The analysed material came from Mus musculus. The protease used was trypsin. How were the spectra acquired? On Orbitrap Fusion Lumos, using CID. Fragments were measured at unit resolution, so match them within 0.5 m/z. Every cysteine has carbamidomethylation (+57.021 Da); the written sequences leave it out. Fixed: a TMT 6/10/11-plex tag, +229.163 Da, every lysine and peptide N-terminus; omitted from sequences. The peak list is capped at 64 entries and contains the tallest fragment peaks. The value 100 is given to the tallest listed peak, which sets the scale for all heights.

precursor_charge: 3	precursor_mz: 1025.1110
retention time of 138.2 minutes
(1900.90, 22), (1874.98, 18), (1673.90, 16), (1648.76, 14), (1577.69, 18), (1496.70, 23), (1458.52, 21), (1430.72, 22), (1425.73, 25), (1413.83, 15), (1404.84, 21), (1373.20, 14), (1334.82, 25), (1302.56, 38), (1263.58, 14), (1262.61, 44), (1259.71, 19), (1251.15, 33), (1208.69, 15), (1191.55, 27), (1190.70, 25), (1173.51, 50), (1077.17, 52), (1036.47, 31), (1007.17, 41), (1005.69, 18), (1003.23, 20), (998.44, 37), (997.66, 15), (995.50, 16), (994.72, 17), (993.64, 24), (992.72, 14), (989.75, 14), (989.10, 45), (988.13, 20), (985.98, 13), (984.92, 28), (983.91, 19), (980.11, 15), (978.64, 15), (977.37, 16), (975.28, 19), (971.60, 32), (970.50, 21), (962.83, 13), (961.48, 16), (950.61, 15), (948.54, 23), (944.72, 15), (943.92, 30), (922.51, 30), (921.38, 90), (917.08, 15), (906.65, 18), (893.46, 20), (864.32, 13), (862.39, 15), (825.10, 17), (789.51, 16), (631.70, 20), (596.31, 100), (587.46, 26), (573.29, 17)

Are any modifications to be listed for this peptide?
Negative.

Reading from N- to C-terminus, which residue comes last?
Arginine, R.

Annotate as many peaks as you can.
  864.32 y7
  921.38 y8
  1036.47 y9
  1173.51 y10
  587.46 y10^2
  1302.56 y11
  1430.72 y12
  1577.69 y13
  789.51 y13^2
  1648.76 y14
  825.10 y14^2
  906.65 y15^2
  977.37 y17^2
  1251.15 y21^2
  1373.20 y23^2
  573.29 b3
  893.46 b5
  1191.55 b8
  596.31 b8^2
  1262.61 b9
  1425.73 b10
  1496.70 b11
  1900.90 b14
  1077.17 b16^2
  1190.70 b19^2
  1334.82 b21^2
  922.51 y8 iso1
  1263.58 b9 iso1

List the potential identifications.
1. VEDCCLNAAYAFQEHDGGLCQACR (high, 99%)

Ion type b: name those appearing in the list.
b3, b5, b8, b9, b10, b11, b14, b16, b19 and b21.

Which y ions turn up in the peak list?
y7, y8, y9, y10, y11, y12, y13, y14, y15, y17, y21 and y23.

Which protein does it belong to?
Properdin (Cfp, P11680), residues 49 to 72.